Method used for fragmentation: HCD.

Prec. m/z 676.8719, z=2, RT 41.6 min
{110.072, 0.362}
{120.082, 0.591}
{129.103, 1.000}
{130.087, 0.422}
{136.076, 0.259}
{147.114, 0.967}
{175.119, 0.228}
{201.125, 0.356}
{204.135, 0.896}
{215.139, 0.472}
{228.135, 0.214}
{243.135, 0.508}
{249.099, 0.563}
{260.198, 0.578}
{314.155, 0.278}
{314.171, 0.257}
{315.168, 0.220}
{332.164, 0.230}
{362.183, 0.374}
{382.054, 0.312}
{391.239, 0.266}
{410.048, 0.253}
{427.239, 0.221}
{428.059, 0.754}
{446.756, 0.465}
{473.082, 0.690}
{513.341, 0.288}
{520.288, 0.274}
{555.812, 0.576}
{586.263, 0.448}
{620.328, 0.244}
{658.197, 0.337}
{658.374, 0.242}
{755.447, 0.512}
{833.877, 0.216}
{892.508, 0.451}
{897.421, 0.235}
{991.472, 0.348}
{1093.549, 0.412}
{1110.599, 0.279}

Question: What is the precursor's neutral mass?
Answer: 1351.729 Da. Working: subtract the proton mass 1.00728 from the m/z, then multiply by 2.

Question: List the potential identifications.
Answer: {"LEAFHNQGPVIK": "confident"}

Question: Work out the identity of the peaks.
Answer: {"y1-H2O": 129.103, "y1": 147.114, "F immonium": 120.082, "y2": 260.198, "y10++": 555.812, "y7": 755.447, "b2": 243.135, "a2": 215.139, "y8++": 446.756, "y8": 892.508, "y1-NH3": 130.087, "b10": 1093.549, "H immonium": 110.072, "y5": 513.341, "y10": 1110.599, "y9++": 520.288, "b3": 314.171, "y11++": 620.328, "b8": 897.421}

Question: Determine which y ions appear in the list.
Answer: y1, y2, y5, y7, y8, y9, y10 and y11.

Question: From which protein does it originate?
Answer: Small ribosomal subunit protein uS7m (MRPS7, Q9Y2R9), residues 210 to 221.